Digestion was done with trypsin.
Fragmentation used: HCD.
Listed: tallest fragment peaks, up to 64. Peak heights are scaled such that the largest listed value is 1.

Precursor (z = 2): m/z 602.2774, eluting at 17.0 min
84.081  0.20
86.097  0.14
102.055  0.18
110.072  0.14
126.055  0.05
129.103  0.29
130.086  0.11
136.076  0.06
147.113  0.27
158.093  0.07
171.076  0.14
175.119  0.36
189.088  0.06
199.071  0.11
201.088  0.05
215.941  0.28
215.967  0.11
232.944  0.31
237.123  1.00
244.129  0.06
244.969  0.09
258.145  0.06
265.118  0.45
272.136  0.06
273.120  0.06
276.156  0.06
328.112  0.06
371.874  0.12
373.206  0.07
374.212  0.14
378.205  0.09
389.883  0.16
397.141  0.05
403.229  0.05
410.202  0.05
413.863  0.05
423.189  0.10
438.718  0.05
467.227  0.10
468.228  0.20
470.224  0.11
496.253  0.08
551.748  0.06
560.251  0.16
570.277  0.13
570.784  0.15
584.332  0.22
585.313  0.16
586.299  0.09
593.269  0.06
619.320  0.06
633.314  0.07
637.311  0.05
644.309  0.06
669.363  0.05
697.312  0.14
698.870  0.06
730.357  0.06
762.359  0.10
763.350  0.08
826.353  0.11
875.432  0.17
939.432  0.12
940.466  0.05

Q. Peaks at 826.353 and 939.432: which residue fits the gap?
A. The separation is 113.079, consistent with leucine or isoleucine (L/I) at residue mass 113.084.

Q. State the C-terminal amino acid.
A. K, that is, lysine.

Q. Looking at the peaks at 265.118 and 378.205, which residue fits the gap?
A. They sit 113.087 apart, and that matches leucine or isoleucine (L/I) (residue mass 113.084).

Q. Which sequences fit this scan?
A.
1. TYLEHHM[Oxidation]EK (0.99)

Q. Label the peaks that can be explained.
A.
84.081	imm. K-17
86.097	imm. L/I
102.055	imm. E
110.072	imm. H
129.103	y1-18
130.086	y1-17
136.076	imm. Y
147.113	y1
237.123	a2
258.145	y2-18
265.118	b2
276.156	y2
378.205	b3
423.189	y3
470.224	y7(2+)
496.253	y4-64
551.748	y8(2+)
560.251	y4
570.277	p-64(2+)
570.784	p-64(2+)+i
593.269	p-18(2+)
633.314	y5-64
644.309	b5
697.312	y5
762.359	y6-64
763.350	b6-18
826.353	y6
939.432	y7

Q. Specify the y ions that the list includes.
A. y1, y2, y3, y4, y5, y6, y7 and y8.

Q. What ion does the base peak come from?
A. The peak at m/z 237.123 belongs to a2, i.e. the first 2 residues (TY), charge 1+, minus CO.

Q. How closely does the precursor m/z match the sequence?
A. That is an error of +1.0 ppm, since the calculated m/z is 602.2768.

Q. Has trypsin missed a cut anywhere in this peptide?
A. Zero missed sites.